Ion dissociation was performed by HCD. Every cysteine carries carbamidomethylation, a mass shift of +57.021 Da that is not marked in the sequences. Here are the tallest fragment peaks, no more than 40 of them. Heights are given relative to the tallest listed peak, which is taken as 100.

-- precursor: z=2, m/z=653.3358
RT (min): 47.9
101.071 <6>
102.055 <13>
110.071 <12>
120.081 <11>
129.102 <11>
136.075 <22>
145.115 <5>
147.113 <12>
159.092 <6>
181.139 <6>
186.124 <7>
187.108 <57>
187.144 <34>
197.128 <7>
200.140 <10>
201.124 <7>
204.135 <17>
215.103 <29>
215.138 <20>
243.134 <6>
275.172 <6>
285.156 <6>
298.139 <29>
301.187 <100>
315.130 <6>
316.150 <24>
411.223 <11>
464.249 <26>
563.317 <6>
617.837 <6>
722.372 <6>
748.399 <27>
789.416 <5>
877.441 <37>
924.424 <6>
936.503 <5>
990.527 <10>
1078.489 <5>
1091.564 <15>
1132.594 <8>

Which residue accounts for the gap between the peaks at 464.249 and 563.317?
Here the gap is 99.068, a match for valine (V) with its residue mass of 99.068.

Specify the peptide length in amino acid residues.
Number of residues: 12.

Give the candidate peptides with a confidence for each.
DVTLEGQVYPGK (prob. 99%)

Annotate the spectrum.
147.113 [y1 +K]; 204.135 [y2 +G]; 301.187 [y3 +P]; 464.249 [y4 +Y]; 563.317 [y5 +V]; 748.399 [y7 +GQ]; 877.441 [y8 +E]; 990.527 [y9 +L]; 1091.564 [y10 +T]; 215.103 [b2 +DV]; 316.150 [b3 +T]; 129.102 [y1-H2O]; 186.124 [y2-H2O]; 298.139 [b3-H2O]; 411.223 [b4-H2O]; 187.108 [a2]; 187.144 [internal TL-CO]; 197.128 [internal TL-H2O]; 201.124 [internal VT]; 215.138 [internal TL]; 243.134 [internal LE]; 285.156 [internal GQV]; 315.130 [internal EGQ]; 101.071 [imm. Q]; 102.055 [imm. E]; 136.075 [imm. Y]

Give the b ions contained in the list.
b2 and b3.

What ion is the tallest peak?
m/z: 301.187 | Ion: y3 | Description: the last 3 residues (PGK), charge 1+

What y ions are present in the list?
y1, y2, y3, y4, y5, y7, y8, y9 and y10.